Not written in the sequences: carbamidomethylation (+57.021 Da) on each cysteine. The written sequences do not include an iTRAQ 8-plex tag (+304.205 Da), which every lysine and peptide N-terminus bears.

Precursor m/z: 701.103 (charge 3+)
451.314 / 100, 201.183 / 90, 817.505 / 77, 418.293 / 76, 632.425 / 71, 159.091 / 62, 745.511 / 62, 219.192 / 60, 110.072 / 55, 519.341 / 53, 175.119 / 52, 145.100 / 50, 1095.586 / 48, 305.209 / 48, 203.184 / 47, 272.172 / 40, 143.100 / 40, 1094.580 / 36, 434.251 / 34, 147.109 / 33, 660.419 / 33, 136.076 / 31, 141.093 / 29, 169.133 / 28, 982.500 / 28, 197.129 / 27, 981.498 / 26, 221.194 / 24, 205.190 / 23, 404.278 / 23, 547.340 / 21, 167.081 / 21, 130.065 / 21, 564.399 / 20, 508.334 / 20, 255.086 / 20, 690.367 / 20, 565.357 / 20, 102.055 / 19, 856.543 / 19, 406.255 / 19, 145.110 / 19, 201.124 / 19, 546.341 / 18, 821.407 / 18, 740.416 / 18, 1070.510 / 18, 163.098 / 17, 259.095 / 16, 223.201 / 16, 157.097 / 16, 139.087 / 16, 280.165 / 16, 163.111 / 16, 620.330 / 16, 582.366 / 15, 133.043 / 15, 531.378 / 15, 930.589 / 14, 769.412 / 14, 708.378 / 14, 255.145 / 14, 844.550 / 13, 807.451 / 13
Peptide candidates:
#1 TLILPSLELPVLHVPR, very high
Modified residues: only the fixed ones
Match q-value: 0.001
Source protein: Apolipoprotein B-100 (APOB, P04114)
Residues: 3296-3311
Neutral mass: 2100.287 Da
Specificity: one end was not made by the enzyme
Explained peaks: 817.505 y7, 632.425 b3, 745.511 b4, 110.072 imm(H), 519.341 b2, 175.119 y1, 272.172 y2, 102.055 imm(E), 406.255 b1, 546.341 PVLHV internal, 930.589 y8, 255.145 y2-NH3

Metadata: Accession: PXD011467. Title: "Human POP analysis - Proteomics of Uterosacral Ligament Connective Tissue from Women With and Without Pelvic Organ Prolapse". The sample under study is from Homo sapiens. Conditions of this sample: material: uterosacral ligament connective tissue. The proteins were cleaved with trypsin. Spectra were acquired on Q Exactive.